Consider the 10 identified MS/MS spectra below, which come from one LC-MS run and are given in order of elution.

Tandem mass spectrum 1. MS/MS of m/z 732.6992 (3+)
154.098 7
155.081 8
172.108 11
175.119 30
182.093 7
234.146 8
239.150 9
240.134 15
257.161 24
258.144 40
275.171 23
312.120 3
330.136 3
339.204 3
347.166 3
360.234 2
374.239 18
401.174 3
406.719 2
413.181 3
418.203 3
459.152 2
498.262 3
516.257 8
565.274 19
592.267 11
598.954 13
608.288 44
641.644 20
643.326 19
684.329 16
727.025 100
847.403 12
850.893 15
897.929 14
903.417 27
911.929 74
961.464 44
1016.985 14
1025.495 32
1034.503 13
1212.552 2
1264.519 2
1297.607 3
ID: QEELRRMEELHNQEVQK, 90%
Modified residues: none
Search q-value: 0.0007
Protein: Non-POU domain-containing octamer-binding protein (Nono, Q99K48)
Species: Mus musculus
Residues whose order the peaks leave open: E2-R6, M7-E9, L10-Q13
Assigned peaks: 257.161 y2-H2O; 258.144 y2-NH3; 275.171 y2; 374.239 y3; 406.719 b6(2+); 498.262 y8(2+); 684.329 y11-NH3(2+); 727.025 prec-NH3(3+); 847.403 b13(2+); 903.417 b14-NH3(2+); 911.929 b14(2+); 961.464 b15(2+); 1016.985 b16-NH3(2+); 1025.495 b16(2+); 1034.503 y16(2+); 1297.607 b10-NH3

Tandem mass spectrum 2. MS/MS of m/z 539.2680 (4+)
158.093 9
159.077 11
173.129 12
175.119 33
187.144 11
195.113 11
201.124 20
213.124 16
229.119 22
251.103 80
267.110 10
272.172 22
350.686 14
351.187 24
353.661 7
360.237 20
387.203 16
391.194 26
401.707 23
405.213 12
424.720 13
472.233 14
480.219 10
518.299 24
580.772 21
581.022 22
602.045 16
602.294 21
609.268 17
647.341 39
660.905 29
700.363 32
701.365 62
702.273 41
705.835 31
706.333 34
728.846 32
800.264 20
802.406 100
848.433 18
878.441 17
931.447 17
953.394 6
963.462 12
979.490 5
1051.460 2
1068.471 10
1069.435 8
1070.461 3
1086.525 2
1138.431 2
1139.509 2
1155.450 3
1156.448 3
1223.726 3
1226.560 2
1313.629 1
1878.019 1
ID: KFEIEPPSSAHEPGGSLSER, 99%
Modified residues: none
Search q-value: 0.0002
Protein: Transcription factor 20 (Tcf20, Q9EPQ8)
Species: Mus musculus
Residues whose order the peaks leave open: K1-E3, P7-H11, P13-L17, S18-E19
Assigned peaks: 158.093 y1-NH3; 175.119 y1; 387.203 b3-H2O; 391.194 y3; 401.707 y8(2+); 405.213 b3; 480.219 PSSAH internal; 518.299 b4; 647.341 b5; 705.835 y14(2+); 706.333 y14(2+) 13C; 802.406 y8; 931.447 y9

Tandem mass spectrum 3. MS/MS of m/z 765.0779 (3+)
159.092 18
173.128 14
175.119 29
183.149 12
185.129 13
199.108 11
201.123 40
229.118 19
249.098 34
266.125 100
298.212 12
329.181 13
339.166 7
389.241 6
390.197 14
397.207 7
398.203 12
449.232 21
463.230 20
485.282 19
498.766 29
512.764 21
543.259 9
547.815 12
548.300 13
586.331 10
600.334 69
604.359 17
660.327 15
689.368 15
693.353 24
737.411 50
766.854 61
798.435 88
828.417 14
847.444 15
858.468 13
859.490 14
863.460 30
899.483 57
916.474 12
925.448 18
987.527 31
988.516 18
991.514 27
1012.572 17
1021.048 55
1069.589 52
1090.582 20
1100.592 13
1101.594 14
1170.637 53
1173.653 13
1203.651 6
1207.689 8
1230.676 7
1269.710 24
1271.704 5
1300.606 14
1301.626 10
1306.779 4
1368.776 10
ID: HQPDGKYVVVTGITPTPLGEGK, 90%
Modified residues: none
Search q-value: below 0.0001
Protein: C-1-tetrahydrofolate synthase, cytoplasmic (Mthfd1, Q922D8)
Species: Mus musculus
Residues whose order the peaks leave open: H1-Q2, P3-V8, P15-T16, P17-L18, G19-K22
Assigned peaks: 173.128 VT-CO internal; 199.108 TP internal; 201.123 VT internal; 249.098 b2-NH3; 266.125 b2; 298.212 VVV internal; 390.197 y4; 397.207 TPTP internal; 398.203 PDGK internal; 463.230 b8(2+); 512.764 b9(2+); 600.334 y6; 689.368 b13-NH3(2+); 798.435 y8; 847.444 b16(2+); 899.483 y9; 925.448 b8; 1012.572 y10; 1069.589 y11; 1170.637 y12; 1269.710 y13; 1368.776 y14

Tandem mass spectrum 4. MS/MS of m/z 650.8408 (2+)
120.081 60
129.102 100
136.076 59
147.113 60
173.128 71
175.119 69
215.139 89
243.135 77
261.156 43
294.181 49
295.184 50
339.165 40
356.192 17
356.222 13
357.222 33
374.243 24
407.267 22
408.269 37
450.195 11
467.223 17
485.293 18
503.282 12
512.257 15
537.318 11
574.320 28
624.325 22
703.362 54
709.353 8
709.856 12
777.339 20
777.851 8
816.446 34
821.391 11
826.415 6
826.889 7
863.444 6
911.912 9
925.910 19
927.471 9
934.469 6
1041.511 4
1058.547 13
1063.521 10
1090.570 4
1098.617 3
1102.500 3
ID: ELNQIEAELNK, 99%
Modified residues: none
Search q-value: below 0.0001
Protein: Nucleoporin NUP188 (Nup188, Q6ZQH8)
Species: Mus musculus
Residues whose order the peaks leave open: E1-L2, N3-Q4
Assigned peaks: 129.102 y1-H2O; 147.113 y1; 215.139 a2; 243.135 b2; 261.156 y2; 339.165 b3-H2O; 356.192 LNQ internal; 374.243 y3; 467.223 b4-H2O; 503.282 y4; 574.320 y5; 703.362 y6; 709.353 b6-H2O; 816.446 y7; 927.471 y8-NH3; 1058.547 y9

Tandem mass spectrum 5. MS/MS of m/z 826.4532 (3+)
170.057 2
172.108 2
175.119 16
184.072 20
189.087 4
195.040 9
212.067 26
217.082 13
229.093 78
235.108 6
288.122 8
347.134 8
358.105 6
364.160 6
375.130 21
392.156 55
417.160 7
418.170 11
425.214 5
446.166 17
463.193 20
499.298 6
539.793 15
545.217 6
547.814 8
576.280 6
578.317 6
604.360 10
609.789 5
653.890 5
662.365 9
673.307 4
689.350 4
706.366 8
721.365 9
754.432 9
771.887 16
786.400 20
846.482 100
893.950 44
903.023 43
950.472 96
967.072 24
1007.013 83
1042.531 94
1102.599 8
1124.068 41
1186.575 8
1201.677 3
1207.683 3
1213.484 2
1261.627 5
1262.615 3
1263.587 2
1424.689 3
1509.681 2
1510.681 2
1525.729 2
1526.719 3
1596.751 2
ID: SEAEQKLPLGTRLDQQALPLGGR, 90%
Modified residues: none
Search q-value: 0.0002
Protein: RNA-binding protein 10 (Rbm10, Q99KG3)
Species: Mus musculus
Residues whose order the peaks leave open: S1-E2, P8-L18, P19-G22
Assigned peaks: 175.119 y1; 189.087 a2; 217.082 b2; 288.122 b3; 417.160 b4; 499.298 y5; 545.217 b5; 673.307 b6; 754.432 y21(3+); 786.400 b7; 846.482 y16(2+); 903.023 y17(2+); 967.072 y18(2+)
Probably co-isolated: NNYALNTAATYAEPYRPVQYR, charge 3, m/z 825.74; its peaks: 229.093 b2; 392.156 b3; 463.193 b4; 576.280 b5; 662.365 y5

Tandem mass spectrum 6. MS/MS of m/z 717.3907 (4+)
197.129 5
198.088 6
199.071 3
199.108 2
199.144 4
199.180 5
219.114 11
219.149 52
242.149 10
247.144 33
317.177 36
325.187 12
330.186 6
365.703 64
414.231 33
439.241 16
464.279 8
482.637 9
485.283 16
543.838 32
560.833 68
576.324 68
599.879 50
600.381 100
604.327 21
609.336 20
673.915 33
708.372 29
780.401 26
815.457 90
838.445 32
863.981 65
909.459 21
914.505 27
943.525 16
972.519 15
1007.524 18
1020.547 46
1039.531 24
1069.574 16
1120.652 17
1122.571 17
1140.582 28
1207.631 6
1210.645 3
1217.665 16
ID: GPAGRPPPPPDTPPLSPDGPLRIPASGPR, 90%
Modified residues: none
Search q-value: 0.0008
Protein: Krueppel-like factor 2 (Klf2, Q60843)
Species: Mus musculus
Residues whose order the peaks leave open: G1-R5, P10-D11, P14-D18, G19-L21, R22-R29
Assigned peaks: 199.108 TP internal; 317.177 b7(2+); 365.703 b8(2+); 414.231 b9(2+); 439.241 b5; 560.833 y11(2+); 576.324 y17(3+); 609.336 y12-H2O(2+); 815.457 y16(2+); 863.981 y17(2+); 914.505 y18(2+); 1007.524 b21(2+); 1020.547 y20(2+); 1039.531 b11; 1120.652 y11; 1122.571 b12-H2O; 1140.582 b12; 1217.665 y12-H2O

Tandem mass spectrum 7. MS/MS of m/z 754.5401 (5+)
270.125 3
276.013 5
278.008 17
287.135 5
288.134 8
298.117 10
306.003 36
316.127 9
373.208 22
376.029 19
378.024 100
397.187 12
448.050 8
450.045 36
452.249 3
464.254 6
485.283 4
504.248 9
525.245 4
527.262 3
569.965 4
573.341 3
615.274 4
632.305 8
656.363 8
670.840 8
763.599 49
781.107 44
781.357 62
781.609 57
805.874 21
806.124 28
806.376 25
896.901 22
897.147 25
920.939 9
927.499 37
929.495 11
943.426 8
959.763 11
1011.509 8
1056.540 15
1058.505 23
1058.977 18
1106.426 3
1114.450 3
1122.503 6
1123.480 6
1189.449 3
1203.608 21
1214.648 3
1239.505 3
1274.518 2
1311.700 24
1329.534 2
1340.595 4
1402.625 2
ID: ANTSSDLEKDDDAYKTEDSDDIHFEPVVQMPEK, 90%
Modified residues: none
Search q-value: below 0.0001
Protein: E3 SUMO-protein ligase RanBP2 (Ranbp2, Q9ERU9)
Species: Mus musculus
Residues whose order the peaks leave open: A1-T3, S4-E17, D18-I22, P26-V28, P31-K33
Assigned peaks: 287.135 b3; 373.208 y3; 464.254 y8(2+); 504.248 y4; 615.274 y5-NH3; 632.305 y5; 670.840 y11(2+); 927.499 y8; 943.426 y16(2+); 1056.540 y9; 1203.608 y10; 1274.518 b12-NH3

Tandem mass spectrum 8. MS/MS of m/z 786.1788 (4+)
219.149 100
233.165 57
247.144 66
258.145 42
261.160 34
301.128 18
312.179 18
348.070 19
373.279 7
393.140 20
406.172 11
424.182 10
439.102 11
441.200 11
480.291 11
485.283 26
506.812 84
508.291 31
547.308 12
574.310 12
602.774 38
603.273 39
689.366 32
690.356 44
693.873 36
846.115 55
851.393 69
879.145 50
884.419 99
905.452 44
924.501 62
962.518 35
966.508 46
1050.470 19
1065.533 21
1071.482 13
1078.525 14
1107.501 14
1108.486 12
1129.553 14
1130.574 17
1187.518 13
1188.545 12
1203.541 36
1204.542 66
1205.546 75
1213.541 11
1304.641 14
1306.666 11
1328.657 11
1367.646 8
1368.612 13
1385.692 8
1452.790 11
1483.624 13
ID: SGLIHVGDELREVNGIPVEDKRPEEIIK, 90%
Modified residues: none
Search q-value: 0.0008
Protein: MAGUK p55 subfamily member 7 (Mpp7, Q8BVD5)
Species: Mus musculus
Residues whose order the peaks leave open: S1-L3, V6-E12, V13-I16, P17-D20, K21-E25, I26-K28
Assigned peaks: 258.145 b3; 373.279 y3; 480.291 a5; 506.812 y8(2+); 508.291 b5; 924.501 y24(3+); 1065.533 b20(2+); 1306.666 b12; 1452.790 y12

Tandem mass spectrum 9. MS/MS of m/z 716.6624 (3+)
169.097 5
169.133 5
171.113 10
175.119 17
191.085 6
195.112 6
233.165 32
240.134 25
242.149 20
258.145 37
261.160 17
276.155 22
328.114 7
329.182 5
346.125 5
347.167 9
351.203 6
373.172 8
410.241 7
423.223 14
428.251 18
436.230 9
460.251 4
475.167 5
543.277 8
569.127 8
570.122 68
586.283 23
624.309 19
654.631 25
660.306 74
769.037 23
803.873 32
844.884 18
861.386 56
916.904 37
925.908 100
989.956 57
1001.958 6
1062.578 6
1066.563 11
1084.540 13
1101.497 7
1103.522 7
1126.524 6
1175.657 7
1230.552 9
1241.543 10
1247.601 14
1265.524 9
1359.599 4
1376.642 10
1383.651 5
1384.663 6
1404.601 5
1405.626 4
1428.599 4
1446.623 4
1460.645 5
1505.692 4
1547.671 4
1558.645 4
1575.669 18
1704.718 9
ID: IQSMLGNYDEMKDYIGDR, 90%
Modified residues: none
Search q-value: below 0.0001
Protein: AF4/FMR2 family member 4 (Aff4, Q9ESC8)
Species: Mus musculus
Residues whose order the peaks leave open: I1-Q2, M4-L5, G6-N7, E10-Y14, G16-D17
Assigned peaks: 175.119 y1; 242.149 b2; 329.182 b3; 347.167 y3; 460.251 y4; 1126.524 y9; 1241.543 y10; 1265.524 b11-NH3; 1404.601 y11; 1558.645 y13-NH3; 1575.669 y13

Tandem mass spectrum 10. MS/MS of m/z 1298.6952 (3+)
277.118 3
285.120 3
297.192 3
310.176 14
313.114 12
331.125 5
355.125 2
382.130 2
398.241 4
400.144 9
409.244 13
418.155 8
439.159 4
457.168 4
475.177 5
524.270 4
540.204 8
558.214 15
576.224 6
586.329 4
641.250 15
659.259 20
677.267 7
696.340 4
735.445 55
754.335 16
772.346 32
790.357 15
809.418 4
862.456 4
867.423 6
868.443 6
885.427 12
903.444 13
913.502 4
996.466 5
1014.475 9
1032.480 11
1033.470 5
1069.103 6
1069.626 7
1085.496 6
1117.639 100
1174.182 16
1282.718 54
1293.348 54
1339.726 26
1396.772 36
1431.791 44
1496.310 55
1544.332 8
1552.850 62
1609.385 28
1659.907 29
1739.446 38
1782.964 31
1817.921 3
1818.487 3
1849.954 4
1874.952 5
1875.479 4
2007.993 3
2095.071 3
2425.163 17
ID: DGSASGTTLLEALDCILPPTRPTDKPLRLPLQDVYK, 90%
Modified residues: none
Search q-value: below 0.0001
Protein: Elongation factor 1-alpha 1 (Eef1a1, P10126)
Species: Mus musculus
Residues whose order the peaks leave open: D1-A4, A12-L13, D14-I16, P19-D24, K25-L29, P30-Q32, Y35-K36
Assigned peaks: 310.176 y2; 313.114 b4-H2O; 331.125 b4; 400.144 b5-H2O; 409.244 y3; 418.155 b5; 457.168 b6-H2O; 475.177 b6; 524.270 y4; 558.214 b7-H2O; 576.224 b7; 659.259 b8-H2O; 677.267 b8; 735.445 y12(2+); 772.346 b9-H2O; 790.357 b9; 862.456 y7; 885.427 b10-H2O; 903.444 b10; 1014.475 b11-H2O; 1032.480 b11; 1069.103 y18(2+); 1085.496 b12-H2O; 1117.639 y19(2+); 1174.182 y20(2+); 1339.726 y23(2+); 1431.791 y25(2+); 1496.310 y26(2+); 1544.332 y27-NH3(2+); 1552.850 y27(2+); 1609.385 y28(2+); 1659.907 y29(2+); 2095.071 b21-NH3; 2425.163 b24

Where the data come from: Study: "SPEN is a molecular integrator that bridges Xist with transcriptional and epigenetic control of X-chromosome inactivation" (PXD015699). Sample: Mus musculus. The study asks how the Xist-binding protein SPEN mediates gene silencing during X-chromosome loss of activity in mouse embryos and embryonic stem cells. Proteomics after GFP-trap pull-down from nuclear extracts was used to identify protein partners of SPEN's SPOC domain. Sample conditions: material: nuclear extract; extract: GFP-trap immunoprecipitate. Digestion was done with trypsin. Instrument: Q Exactive HF-X; fragmentation: HCD.